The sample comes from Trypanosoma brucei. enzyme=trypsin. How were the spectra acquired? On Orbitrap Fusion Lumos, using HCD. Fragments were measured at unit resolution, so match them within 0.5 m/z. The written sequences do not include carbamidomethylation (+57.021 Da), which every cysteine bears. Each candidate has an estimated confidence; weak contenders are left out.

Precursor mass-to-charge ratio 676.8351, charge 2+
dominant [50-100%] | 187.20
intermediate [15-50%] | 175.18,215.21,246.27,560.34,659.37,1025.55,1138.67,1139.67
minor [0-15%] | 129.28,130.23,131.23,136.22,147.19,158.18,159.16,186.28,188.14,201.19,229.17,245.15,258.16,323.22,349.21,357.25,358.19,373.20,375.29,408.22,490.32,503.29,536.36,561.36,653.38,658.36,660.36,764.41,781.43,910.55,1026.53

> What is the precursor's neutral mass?
Neutral mass: 1351.656 Da; formula: (m/z − 1.00728) × 2.

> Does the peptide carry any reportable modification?
No modifications to list.

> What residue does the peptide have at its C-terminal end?
K, lysine.

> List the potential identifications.
TLLDEQYDEVK
Probability correct: 0.99

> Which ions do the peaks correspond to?
130.23 [y1-NH3], 136.22 [imm Y], 147.19 [y1], 187.20 [a2], 215.21 [b2], 229.17 [y2-NH3], 246.27 [y2], 357.25 [y3-H2O], 375.29 [y3], 490.32 [y4], 653.38 [y5], 764.41 [y6-NH3], 781.43 [y6], 910.55 [y7], 1025.55 [y8], 1026.53 [y8 iso1], 1138.67 [y9], 1139.67 [y9 iso1]